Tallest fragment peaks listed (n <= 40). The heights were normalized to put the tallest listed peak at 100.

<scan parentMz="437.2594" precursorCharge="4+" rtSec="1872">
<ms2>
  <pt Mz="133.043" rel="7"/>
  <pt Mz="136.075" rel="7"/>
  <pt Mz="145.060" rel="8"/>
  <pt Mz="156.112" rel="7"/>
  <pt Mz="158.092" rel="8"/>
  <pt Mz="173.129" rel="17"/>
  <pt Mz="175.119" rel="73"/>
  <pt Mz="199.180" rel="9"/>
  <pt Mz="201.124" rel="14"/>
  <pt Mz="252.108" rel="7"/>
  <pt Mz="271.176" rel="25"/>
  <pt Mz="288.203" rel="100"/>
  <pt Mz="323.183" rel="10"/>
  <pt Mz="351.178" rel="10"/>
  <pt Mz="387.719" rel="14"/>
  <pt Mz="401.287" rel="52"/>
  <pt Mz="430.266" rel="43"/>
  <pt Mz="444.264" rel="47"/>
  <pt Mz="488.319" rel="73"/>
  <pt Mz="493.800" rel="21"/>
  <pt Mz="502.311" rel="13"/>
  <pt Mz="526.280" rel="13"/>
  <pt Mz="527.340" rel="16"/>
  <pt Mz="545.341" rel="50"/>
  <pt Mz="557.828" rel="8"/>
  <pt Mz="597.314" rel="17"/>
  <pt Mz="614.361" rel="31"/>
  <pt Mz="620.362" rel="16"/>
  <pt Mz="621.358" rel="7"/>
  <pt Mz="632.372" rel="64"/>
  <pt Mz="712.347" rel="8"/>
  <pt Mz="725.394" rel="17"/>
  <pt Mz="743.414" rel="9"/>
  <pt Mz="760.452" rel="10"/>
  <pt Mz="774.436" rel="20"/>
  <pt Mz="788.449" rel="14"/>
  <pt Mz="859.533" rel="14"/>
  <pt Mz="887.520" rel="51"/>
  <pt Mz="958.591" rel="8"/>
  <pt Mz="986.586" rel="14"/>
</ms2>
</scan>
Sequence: VGGHLRPGIVQSGSIIR
Posterior probability: 99%
Monoisotopic mass: 1745.0060 Da | Intensity explained: 78% | Bonds covered: 11 of 16 | Protein's organism: Mus musculus
Fragment annotation: 288.203 = y2 | 488.319 = y4 | 175.119 = y1 | 632.372 = y6 | 401.287 = y3 | 887.520 = b9 | 545.341 = y5 | 444.264 = b9^2+ | 614.361 = y6-H2O | 271.176 = y2-NH3 | 493.800 = b10^2+ | 774.436 = b8 | 173.129 = internal SI-CO | 620.362 = b6 | 986.586 = b10 | 387.719 = b8^2+ | 201.124 = internal SI | 323.183 = a4 | 351.178 = b4 | 158.092 = y1-NH3 | 557.828 = b11^2+ | 958.591 = a10 | 145.060 = internal SG | 252.108 = internal GGH

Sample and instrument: Origin (species): Mus musculus. Proteins were subjected to digestion with trypsin. Run on Q Exactive, fragmented with HCD.